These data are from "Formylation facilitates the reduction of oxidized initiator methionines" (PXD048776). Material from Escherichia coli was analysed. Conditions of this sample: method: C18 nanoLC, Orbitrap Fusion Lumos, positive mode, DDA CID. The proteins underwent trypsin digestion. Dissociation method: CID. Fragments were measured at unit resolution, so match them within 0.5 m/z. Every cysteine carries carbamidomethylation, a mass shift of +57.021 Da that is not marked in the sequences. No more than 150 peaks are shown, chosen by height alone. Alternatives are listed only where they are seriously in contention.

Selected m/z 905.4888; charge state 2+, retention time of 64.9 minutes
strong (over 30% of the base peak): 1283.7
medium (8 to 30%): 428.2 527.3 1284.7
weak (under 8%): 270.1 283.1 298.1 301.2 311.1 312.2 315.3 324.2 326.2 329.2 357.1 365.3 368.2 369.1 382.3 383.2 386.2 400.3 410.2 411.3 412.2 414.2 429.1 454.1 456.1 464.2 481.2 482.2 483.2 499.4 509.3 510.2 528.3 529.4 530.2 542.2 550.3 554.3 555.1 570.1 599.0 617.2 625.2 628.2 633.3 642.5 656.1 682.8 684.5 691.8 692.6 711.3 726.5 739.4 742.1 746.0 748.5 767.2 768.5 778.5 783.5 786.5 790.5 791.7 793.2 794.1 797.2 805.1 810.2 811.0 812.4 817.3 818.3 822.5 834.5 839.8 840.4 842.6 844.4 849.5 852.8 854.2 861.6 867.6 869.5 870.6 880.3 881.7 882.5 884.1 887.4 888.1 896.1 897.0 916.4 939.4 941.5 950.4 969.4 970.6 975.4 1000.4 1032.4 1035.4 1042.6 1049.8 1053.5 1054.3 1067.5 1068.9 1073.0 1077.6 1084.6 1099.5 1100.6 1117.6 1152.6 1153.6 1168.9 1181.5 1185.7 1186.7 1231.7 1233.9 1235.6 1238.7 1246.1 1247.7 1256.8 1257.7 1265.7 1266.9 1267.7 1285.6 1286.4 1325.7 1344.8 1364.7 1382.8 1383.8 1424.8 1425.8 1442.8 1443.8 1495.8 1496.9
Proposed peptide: VSGALVPSGTTNTASVHVL
Confidence: secure, 99%
Competing matches: -
Mods: none
Elemental formula: C78H132N22O27
Bond coverage: 4 of 18
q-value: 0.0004
Source protein: Pyruvate kinase I (pykF, P0AD62)
Position in protein: 452-470
Species: Escherichia coli
Measured neutral mass: 1808.963 Da
Termini: one end was not made by the enzyme
Order not shown by the fragments: V1-L5, P7-T11, N12-H17, V18-L19
Ions assigned:
1283.7  y13
1284.7  y13 M+1
527.3  b6
428.2  b5
1382.8  y14
509.3  b6-H2O
410.2  b5-H2O
1265.7  y13-H2O
840.4  y8
528.3  b6 M+1
499.4  a6
642.5  y13^2+
691.8  y14^2+
400.3  a5
790.5  b17^2+
1383.8  y14 M+1
1266.9  y13-H2O M+1
510.2  b6-H2O M+1
429.1  b5 M+1
411.3  b5-H2O M+1